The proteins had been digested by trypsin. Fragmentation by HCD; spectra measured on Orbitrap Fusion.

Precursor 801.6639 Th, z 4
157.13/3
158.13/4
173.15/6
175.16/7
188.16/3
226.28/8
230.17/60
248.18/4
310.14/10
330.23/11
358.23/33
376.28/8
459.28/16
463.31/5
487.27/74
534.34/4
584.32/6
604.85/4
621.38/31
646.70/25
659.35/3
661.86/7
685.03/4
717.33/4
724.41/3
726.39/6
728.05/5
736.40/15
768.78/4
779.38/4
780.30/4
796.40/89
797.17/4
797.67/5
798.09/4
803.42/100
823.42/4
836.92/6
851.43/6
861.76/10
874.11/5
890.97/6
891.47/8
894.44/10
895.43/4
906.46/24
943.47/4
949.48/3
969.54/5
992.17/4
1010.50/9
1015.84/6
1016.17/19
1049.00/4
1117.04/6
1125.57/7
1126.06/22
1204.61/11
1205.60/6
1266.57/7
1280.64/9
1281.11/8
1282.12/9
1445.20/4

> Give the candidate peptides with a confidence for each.
(tmt)-QEPPDPEEDK(tmt)EENK(tmt)DDSASK(tmt) [confident, 99%]

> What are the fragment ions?
* 376.28 = y1
* 463.31 = y2
* 534.34 = y3
* 621.38 = y4
* 736.40 = y5
* 851.43 = y6
* 604.85 = y7++
* 661.86 = y8++
* 726.39 = y9++
* 969.54 = y11++
* 646.70 = y11+++
* 685.03 = y12+++
* 728.05 = y13+++
* 1204.61 = y15++
* 803.42 = y15+++
* 874.11 = y17+++
* 906.46 = y18+++
* 949.48 = y19+++
* 358.23 = b1
* 487.27 = b2
* 584.32 = b3
* 796.40 = b5
* 1266.57 = b9
* 823.42 = b15+++
* 861.76 = b16+++
* 943.47 = b19+++
* 779.38 = b5-NH3
* 330.23 = a1
* 459.28 = a2
* 797.17 = precursor-H2O++++
* 310.14 = PPD internal
* 230.17 = cleaved tag

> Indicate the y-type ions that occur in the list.
y1, y2, y3, y4, y5, y6, y7, y8, y9, y11, y12, y13, y15, y17, y18 and y19.

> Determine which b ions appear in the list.
b1, b2, b3, b5, b9, b15, b16 and b19.

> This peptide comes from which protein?
Methyl-CpG-binding domain protein 1 (MBD1, Q9UIS9), residues 539 to 558.

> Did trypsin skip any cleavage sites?
Uncut after K10 and K14; total 2.